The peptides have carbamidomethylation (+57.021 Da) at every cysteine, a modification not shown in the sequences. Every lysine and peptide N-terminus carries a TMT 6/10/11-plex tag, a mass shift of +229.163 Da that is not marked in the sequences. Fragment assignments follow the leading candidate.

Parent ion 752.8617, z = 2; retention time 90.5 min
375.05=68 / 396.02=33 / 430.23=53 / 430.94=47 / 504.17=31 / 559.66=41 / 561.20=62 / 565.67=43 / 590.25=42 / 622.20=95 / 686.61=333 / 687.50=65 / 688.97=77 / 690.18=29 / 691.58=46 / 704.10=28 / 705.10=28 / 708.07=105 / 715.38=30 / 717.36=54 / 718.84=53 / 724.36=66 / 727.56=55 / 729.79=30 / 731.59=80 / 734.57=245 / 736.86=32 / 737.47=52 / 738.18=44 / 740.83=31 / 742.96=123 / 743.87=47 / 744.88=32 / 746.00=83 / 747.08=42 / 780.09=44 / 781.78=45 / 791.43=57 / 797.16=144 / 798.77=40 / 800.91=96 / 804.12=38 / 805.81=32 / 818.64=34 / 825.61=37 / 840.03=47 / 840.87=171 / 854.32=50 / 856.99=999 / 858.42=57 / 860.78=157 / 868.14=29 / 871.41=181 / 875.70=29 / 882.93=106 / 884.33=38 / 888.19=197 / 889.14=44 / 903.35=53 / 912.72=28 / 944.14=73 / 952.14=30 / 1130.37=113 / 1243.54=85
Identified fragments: {"375.05": "y3", "561.20": "y5", "708.07": "y6", "797.16": "b5", "1130.37": "b8", "1243.54": "b9"}
What it could be:
1) EYFGAFGEIEN, 0.80
Precursor neutral mass: 1503.709 Da

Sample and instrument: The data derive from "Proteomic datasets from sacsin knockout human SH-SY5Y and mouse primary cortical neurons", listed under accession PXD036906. Species: Mus musculus. The peptides result from digestion with trypsin. Peptides were fragmented with CID. Fragment masses are of low resolution, good to about 0.5 m/z.